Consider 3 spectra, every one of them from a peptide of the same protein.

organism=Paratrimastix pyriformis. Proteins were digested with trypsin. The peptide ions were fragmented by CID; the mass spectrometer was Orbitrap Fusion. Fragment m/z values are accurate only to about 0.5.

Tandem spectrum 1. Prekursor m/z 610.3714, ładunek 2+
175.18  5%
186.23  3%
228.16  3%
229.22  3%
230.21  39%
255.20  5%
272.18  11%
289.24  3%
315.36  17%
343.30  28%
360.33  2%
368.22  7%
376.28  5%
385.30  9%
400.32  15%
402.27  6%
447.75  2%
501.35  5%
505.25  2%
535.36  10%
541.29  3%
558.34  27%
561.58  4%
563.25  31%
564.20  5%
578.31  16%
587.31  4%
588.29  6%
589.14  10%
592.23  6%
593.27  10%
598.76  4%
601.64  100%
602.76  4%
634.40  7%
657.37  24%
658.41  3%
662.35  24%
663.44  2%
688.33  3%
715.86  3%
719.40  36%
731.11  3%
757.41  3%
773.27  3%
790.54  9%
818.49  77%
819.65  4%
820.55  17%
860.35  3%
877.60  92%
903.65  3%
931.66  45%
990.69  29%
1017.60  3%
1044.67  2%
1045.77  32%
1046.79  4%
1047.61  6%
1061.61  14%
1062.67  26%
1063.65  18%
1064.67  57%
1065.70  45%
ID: [TMT6plex]-LGYVGVINR (confidence 99%)
Peak identities: {"y1": 175.18, "y2": 289.24, "y3": 402.27, "y4": 501.35, "y5": 558.34, "y6": 657.37, "y7": 820.55, "y8": 877.60, "b1": 343.30, "b2": 400.32, "b3": 563.25, "b4": 662.35, "b5": 719.40, "b6": 818.49, "b7": 931.66, "b8": 1045.77, "y2-NH3": 272.18, "y3-NH3": 385.30, "y5-NH3": 541.29, "a1": 315.36, "a3": 535.36, "a4": 634.40, "a6": 790.54, "a7": 903.65, "precursor-H2O 2+": 601.64, "b3 M+1": 564.20, "y6 M+1": 658.41, "b4 M+1": 663.44, "b6 M+1": 819.65, "b8 M+1": 1046.79}

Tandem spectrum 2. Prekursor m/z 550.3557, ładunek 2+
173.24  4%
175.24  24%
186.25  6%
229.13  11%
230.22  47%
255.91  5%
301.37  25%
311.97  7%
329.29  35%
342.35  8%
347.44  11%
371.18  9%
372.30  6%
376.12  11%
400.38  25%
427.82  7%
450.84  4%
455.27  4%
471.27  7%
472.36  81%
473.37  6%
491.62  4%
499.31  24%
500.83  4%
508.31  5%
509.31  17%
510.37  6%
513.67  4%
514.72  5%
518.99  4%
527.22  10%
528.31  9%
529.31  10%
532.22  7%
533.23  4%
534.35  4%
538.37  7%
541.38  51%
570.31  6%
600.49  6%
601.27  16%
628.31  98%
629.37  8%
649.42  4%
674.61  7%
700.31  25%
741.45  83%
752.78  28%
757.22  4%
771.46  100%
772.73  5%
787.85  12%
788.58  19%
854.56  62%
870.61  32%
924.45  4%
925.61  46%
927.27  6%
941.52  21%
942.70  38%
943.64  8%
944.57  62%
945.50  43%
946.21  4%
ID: [TMT6plex]-VAVELLAR (confidence 99%)
Peak identities: {"y1": 175.24, "y4": 472.36, "y5": 601.27, "y6": 700.31, "y7": 771.46, "b1": 329.29, "b2": 400.38, "b3": 499.31, "b4": 628.31, "b5": 741.45, "b6": 854.56, "b7": 925.61, "y2-NH3": 229.13, "y4-NH3": 455.27, "a3": 471.27, "a4": 600.49, "y5 2+ or a1": 301.37, "precursor-H2O 2+": 541.38, "y4 M+1": 473.37, "b4 M+1": 629.37}

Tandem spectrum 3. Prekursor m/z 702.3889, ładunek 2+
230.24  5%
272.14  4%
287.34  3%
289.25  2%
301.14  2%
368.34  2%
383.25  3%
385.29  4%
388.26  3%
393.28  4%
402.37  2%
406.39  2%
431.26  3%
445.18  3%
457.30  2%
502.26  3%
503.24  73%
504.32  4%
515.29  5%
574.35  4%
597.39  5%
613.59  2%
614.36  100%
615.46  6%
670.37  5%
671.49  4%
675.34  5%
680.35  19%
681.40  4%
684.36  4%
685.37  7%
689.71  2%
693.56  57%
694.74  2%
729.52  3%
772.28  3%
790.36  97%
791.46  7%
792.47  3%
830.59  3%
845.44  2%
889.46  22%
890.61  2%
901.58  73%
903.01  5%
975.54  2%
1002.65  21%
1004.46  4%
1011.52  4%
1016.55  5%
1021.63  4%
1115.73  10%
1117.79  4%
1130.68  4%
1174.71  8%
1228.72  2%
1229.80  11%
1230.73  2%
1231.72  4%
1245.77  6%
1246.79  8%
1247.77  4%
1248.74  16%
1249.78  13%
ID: [TMT6plex]-GTDATDVLLNR (confidence 99%)
Peak identities: {"y2": 289.25, "y3": 402.37, "y4": 515.29, "y5": 614.36, "y6": 729.52, "y7": 830.59, "y8": 901.58, "y9": 1016.55, "b1": 287.34, "b2": 388.26, "b3": 503.24, "b4": 574.35, "b5": 675.34, "b6": 790.36, "b7": 889.46, "b8": 1002.65, "b9": 1115.73, "b10": 1229.80, "y2-NH3": 272.14, "y3-NH3": 385.29, "y5-NH3": 597.39, "b6-H2O": 772.28, "precursor-H2O 2+": 693.56, "b3 M+1": 504.32, "y5 M+1": 615.46, "b6 M+1": 791.46, "b7 M+1": 890.61, "b10 M+1": 1230.73}

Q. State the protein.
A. Dynamin-related protein (PAPYR_10702, A0ABQ8U805).

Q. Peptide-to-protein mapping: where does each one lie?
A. GTDATDVLLNR (216-226), LGYVGVINR (232-240), VAVELLAR (507-514).

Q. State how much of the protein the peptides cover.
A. The coverage comes to 28 of 805 residues, or 3%.